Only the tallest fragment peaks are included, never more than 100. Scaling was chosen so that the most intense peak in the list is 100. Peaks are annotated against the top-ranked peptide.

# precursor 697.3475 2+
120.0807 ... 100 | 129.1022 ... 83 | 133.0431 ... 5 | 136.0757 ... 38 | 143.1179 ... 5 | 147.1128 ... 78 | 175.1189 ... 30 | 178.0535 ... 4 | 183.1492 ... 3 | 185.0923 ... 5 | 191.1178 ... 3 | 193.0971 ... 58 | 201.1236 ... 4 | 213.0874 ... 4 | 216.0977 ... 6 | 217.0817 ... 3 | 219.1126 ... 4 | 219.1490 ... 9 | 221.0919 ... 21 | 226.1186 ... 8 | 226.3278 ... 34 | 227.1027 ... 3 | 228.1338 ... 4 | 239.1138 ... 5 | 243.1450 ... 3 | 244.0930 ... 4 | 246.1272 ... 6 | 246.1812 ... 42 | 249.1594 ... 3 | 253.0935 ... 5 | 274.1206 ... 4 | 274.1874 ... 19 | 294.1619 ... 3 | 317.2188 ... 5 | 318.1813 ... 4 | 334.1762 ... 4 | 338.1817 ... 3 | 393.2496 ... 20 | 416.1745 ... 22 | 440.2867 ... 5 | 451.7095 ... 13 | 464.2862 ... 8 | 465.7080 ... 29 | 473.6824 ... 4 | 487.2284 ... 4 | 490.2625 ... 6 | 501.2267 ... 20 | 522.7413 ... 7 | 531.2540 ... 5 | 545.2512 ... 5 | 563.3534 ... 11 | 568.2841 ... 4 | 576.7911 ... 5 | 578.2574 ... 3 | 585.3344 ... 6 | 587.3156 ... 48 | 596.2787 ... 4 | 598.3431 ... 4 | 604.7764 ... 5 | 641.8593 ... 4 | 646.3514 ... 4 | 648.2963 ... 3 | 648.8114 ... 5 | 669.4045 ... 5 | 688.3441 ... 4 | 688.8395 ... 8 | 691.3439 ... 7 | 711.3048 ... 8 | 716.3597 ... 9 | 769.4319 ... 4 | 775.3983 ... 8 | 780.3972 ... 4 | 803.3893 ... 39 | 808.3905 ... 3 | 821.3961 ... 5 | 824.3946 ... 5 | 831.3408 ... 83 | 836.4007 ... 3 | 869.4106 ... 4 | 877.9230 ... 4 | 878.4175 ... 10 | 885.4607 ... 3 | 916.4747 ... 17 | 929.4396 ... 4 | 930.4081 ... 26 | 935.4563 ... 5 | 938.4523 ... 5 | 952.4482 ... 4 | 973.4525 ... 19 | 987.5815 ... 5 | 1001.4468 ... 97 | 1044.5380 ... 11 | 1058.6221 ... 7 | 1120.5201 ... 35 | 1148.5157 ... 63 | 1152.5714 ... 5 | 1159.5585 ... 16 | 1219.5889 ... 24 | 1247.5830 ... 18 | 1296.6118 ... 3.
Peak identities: 147.1128: y1 +K, 246.1812: y2 +V, 393.2496: y3 +F, 464.2862: y4 +A, 563.3534: y5 +V, 274.1206: b2 +C[Carbamidomethyl]L, 545.2512: b4 +RD, 831.3408: b8, 416.1745: b8^2, 930.4081: b9 +V, 465.7080: b9^2, 1001.4468: b10 +A, 501.2267: b10^2, 1148.5157: b11 +F, 1247.5830: b12 +V, 129.1022: y1-H2O, 775.3983: y8-NH3, 133.0431: a1, 246.1272: a2, 973.4525: a10, 1120.5201: a11, 1219.5889: a12, 688.3441: precursor-H2O^2, 688.8395: precursor-NH3^2, 191.1178: internal AF-CO, 219.1126: internal AF, 318.1813: internal VAF, 120.0807: immonium F
Putative peptide: C[Carbamidomethyl]LRDGGGDVAFVK (confidence 0.99)
Share of listed intensity explained: 57%; Bond coverage: 7 of 12; Observed mass: 1392.680 Da; Residues the ladder does not order: C1-L2, R3-D4, G5-D8

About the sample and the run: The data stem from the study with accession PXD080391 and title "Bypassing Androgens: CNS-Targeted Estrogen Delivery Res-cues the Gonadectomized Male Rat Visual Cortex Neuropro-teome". The sample was sourced from Rattus norvegicus. The sample: strain: Brown Norway; material: visual cortex. Digest: trypsin. MS used: Orbitrap Exploris 480.